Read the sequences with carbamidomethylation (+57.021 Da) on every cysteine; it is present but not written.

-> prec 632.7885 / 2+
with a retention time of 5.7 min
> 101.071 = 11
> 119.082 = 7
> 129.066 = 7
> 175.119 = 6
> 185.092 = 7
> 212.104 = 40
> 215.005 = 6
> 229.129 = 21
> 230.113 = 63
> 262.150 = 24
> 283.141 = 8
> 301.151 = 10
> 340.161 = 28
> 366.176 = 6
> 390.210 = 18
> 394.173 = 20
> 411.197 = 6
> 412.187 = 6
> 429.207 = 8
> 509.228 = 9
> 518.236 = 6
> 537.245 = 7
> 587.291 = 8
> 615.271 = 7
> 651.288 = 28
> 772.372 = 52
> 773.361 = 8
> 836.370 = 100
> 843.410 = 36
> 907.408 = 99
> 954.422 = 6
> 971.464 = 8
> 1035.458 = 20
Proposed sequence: GATQAGQNM[+15.9949]GASR
Conf.: firm
PTMs: oxidation on M9; Elemental formula: C47H81N19O20S; Precursor error: -0.1 ppm; Bond coverage: 9 of 12; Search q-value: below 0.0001; Measured neutral mass: 1263.562 Da; Residues the ladder does not order: G1-A2, G6-Q7, G10-A11
Fragment assignments: 101.07 (a2); 129.07 (b2); 175.12 (y1); 212.10 (b3-H2O); 230.11 (b3); 262.15 (y2); 283.14 (int(ATQ-H2O)); 301.15 (int(ATQ)); 340.16 (b4-H2O); 390.21 (y4); 411.20 (b5-H2O); 412.19 (b5-NH3); 429.21 (b5); 509.23 (y10-H2O++); 518.24 (y10++); 537.25 (y5); 587.29 (y6-CH4SO); 651.29 (y6); 772.37 (y8-CH4SO); 836.37 (y8); 843.41 (y9-CH4SO); 907.41 (y9); 971.46 (y10-CH4SO); 1035.46 (y10)

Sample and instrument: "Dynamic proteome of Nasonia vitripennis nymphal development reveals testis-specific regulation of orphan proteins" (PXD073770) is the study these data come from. Species of origin: Nasonia vitripennis. Protein digestion was performed with trypsin. The spectra were recorded on Q Exactive HF.